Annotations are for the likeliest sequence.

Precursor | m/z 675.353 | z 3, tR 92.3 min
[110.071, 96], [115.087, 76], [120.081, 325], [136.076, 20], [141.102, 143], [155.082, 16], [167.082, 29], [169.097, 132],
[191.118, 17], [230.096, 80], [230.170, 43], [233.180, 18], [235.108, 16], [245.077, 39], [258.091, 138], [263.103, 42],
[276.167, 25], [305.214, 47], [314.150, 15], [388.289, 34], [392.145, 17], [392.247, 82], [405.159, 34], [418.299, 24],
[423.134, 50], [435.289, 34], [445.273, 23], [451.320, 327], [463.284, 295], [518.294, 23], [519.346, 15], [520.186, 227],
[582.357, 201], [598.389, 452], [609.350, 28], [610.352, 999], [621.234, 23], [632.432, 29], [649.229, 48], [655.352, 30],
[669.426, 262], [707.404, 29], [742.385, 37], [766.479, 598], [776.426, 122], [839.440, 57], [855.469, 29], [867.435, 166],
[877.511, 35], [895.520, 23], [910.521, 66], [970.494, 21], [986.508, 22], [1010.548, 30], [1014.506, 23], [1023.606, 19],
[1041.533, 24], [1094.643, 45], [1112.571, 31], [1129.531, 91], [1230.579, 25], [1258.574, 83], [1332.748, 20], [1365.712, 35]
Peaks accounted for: [(451.32, "y1 +K[TMTpro]"), (598.39, "y2 +F"), (669.43, "y3 +A"), (766.48, "y4 +P"), (895.52, "y5 +E"), (1010.55, "y6 +D"), (392.25, "b1 +[TMTpro]-S"), (463.28, "b2 +A"), (610.35, "b3 +F"), (707.40, "b4 +P"), (867.44, "b5 +C[Carbamidomethyl]"), (1014.51, "b6 +F"), (1129.53, "b7 +D"), (1258.57, "b8 +E"), (877.51, "y5-H2O"), (445.27, "b2-H2O"), (435.29, "a2"), (582.36, "a3"), (839.44, "a5"), (986.51, "a6"), (1230.58, "a8"), (141.10, "int. PA-CO"), (169.10, "int. PA"), (230.10, "int. PC[Carbamidomethyl]-CO"), (235.11, "int. FD-CO"), (245.08, "int. DE"), (258.09, "int. PC[Carbamidomethyl]"), (263.10, "int. FD"), (392.15, "int. FDE"), (405.16, "int. FPC[Carbamidomethyl]"), (423.13, "int. C[Carbamidomethyl]FD"), (520.19, "int. PC[Carbamidomethyl]FD"), (649.23, "int. PC[Carbamidomethyl]FDE"), (120.08, "Imm-F"), (305.21, "cleaved tag")]
ID: [TMTpro]-SAFPC[Carbamidomethyl]FDEPAFK[TMTpro] (confidence 99%)
PTMs: a TMTpro tag on the N-terminus, carbamidomethylation on C5 and a TMTpro tag on K12 | Formula: C82[13C]14H140N16[15N]4O25S | Intensity explained: 84% | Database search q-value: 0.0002 | Observed mass: 2023.037 Da | Order not shown by the fragments: none
Likely co-fragmented peptide: [TMTpro]-LTLYDIAHTPGVAADLSHIETR (4+), giving y2 276.17, y4 518.29, b2 519.35, b3 632.43, y5 655.35, y6 742.39, y7 855.47, b5 910.52, y8 970.49, b6 1023.61, y9 1041.53, b7 1094.64, y10 1112.57, b9 1332.75, y13 1365.71

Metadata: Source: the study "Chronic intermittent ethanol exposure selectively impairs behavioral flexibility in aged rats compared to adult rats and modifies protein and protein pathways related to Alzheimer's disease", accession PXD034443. The sample was taken from Rattus norvegicus. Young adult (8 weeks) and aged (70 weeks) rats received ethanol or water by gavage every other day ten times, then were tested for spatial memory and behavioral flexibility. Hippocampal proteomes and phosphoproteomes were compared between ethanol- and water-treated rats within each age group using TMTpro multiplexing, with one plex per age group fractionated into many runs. Sample details: material: hippocampus; time: young adult (8 weeks old at start); tmt mix: ethanol gavage and water gavage rats; fraction: 5. Cleaved with trypsin. Run on Q Exactive HF.